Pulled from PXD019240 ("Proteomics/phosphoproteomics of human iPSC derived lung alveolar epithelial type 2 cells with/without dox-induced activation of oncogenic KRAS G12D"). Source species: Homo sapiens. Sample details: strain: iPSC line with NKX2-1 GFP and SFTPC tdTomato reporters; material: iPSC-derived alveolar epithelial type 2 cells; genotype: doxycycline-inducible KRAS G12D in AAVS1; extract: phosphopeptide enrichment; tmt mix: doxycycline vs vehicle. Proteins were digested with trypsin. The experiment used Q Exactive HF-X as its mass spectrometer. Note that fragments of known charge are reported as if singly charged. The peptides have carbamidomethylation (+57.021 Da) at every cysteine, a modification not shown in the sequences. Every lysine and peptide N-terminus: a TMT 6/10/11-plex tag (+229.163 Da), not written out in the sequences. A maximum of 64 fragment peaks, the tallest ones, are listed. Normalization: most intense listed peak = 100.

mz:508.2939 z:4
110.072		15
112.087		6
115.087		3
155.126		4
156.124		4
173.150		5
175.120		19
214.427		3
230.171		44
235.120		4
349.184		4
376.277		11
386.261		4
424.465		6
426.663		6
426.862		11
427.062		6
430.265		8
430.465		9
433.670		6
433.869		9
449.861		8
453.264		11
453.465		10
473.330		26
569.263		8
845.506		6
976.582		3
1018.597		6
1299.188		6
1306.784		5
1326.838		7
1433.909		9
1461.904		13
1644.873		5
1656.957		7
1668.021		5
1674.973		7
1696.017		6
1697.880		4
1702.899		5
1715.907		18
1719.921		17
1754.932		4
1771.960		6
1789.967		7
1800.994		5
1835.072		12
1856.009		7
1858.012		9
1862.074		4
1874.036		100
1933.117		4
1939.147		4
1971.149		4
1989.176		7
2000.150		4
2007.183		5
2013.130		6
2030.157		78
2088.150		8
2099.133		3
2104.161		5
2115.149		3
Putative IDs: {"GSTSGKQKPHCR": "90%"}
Mods: only the fixed ones; Elemental formula: C77[13C]12H151N24[15N]3O24S; Precursor error: +0.3 ppm; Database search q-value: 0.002; Protein match: General transcription factor 3C polypeptide 2 (GTF3C2, Q8WUA4); Protein positions: 281-292; Organism: Homo sapiens; Neutral mass: 2029.146 Da; Order taken from the database: G1-S2, T3-K6, Q7-K8, P9-H10
Fragment assignments: 2030.16 -> prec, 230.17 -> cleaved tag, 175.12 -> y1, 110.07 -> immonium H, 1461.90 -> b8, 1433.91 -> a8, 569.26 -> y4, 1656.96 -> y10, 112.09 -> immonium R-NH3, 1696.02 -> b10, 1668.02 -> a10, 976.58 -> b6